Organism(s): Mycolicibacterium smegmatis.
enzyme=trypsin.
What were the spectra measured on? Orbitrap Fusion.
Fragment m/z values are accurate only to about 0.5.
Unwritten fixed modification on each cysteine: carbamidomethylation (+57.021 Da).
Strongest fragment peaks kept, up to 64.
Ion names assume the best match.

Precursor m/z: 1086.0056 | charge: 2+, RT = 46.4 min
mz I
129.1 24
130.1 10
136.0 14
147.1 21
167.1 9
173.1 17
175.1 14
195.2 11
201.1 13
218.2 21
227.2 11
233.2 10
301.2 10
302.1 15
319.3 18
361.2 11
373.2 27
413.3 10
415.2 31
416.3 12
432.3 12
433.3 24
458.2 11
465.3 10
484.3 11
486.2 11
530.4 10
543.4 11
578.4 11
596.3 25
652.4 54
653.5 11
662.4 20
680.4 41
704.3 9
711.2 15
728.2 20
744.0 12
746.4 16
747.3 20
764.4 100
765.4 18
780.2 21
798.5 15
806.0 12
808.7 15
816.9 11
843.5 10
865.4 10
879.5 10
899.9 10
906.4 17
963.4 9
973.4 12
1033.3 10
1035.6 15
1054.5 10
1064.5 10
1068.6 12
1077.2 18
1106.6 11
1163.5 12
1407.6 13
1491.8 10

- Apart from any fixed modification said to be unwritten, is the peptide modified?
  None.

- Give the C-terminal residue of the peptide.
  K, lysine.

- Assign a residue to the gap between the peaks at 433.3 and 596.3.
  The step is 163.0; tyrosine (Y) has residue mass 163.1 and matches it.

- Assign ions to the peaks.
  - 147.1: y(1)
- 218.2: y(2)
- 319.3: y(3)
- 433.3: y(4)
- 596.3: y(5)
- 764.4: y(7)
- 879.5: y(8)
- 1491.8: y(13)
- 843.5: y(15)^2
- 899.9: y(16)^2
- 1035.6: y(19)^2
- 173.1: b(2)
- 302.1: b(3)
- 373.2: b(4)
- 486.2: b(5)
- 543.4: b(6)
- 680.4: b(7)
- 906.4: b(9)
- 1163.5: b(11)
- 1407.6: b(13)
- 704.3: b(13)^2
- 129.1: y(1)-H2O
- 301.2: y(3)-H2O
- 415.2: y(4)-H2O
- 662.4: b(7)-H2O
- 458.2: a(5)
- 652.4: a(7)
- 1064.5: a(10)
- 746.4: y(7)-H2O or y(13)^2
- 1077.2: precursor-H2O^2
- 136.0: imm(Y)
- 416.3: y(4)-H2O iso1
- 765.4: y(7) iso1

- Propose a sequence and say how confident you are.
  {"TAEAIGHPEWAEDPAYNTAK": "99%"}

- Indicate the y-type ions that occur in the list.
  y1, y2, y3, y4, y5, y7, y8, y13, y15, y16 and y19.